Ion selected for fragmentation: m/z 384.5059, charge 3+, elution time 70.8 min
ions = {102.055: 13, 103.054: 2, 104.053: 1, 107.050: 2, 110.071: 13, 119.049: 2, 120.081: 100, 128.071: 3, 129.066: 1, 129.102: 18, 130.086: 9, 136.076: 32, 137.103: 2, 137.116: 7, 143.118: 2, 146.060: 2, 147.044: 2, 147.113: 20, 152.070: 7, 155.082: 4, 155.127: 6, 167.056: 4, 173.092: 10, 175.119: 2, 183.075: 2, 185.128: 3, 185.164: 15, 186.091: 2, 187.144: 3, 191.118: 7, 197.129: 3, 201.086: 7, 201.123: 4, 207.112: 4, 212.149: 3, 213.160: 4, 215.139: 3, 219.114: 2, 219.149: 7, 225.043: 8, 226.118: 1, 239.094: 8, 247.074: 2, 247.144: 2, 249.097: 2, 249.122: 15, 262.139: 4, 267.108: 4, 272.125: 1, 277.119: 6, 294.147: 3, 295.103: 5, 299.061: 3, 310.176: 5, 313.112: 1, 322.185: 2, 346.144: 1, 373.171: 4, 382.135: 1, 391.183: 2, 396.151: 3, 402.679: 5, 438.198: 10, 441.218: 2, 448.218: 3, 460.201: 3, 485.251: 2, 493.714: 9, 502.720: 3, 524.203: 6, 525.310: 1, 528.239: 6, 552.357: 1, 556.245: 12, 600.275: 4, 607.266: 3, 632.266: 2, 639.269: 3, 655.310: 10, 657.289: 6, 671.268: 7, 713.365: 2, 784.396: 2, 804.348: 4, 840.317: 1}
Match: FEAFEHEN[Deamidated]K (confidence 0.99)
Modifications: deamidation on N8 | Molecular formula: C52H70N12O18 | Calculated mass: 1150.4931 Da | Precursor error: +2.4 ppm | From protein: Vacuolar protein sorting-associated protein 29 (VPS29, Q9UBQ0) | Location: 119-127 | Order not shown by the fragments: none
Annotation:
m/z 147.113: y1
m/z 262.139: y2
m/z 391.183: y3
m/z 528.239: y4
m/z 657.289: y5
m/z 804.348: y6
m/z 402.679: y6 2+
m/z 438.198: y7 2+
m/z 502.720: y8 2+
m/z 277.119: b2
m/z 129.102: y1-H2O
m/z 130.086: y1-NH3
m/z 373.171: y3-H2O
m/z 639.269: y5-H2O
m/z 493.714: y8-H2O 2+
m/z 249.122: a2
m/z 173.092: int EA-CO
m/z 183.075: int EA-H2O
m/z 191.118: int AF-CO
m/z 201.086: int EA
m/z 219.114: int AF
m/z 249.097: int EH-H2O
m/z 267.108: int EH
m/z 382.135: int HEN[Deamidated]
m/z 396.151: int EHE
m/z 102.055: immonium E
m/z 110.071: immonium H
m/z 120.081: immonium F

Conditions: This sample is of Homo sapiens origin. The study characterizes the proteome of organ-confined prostate tumors and adjacent non-malignant prostate tissue from formalin-fixed paraffin-embedded radical prostatectomy specimens. Each sample was spiked with a Super-SILAC reference and fractionated before LC-MS/MS; this part holds a subset of the tumor and non-malignant samples. Sample details: material: prostate tissue (FFPE radical prostatectomy); extract: whole cell protein extract, SAX fractionated; method: Super-SILAC spike-in reference, Q Exactive. enzyme=trypsin. Fragmentation = HCD.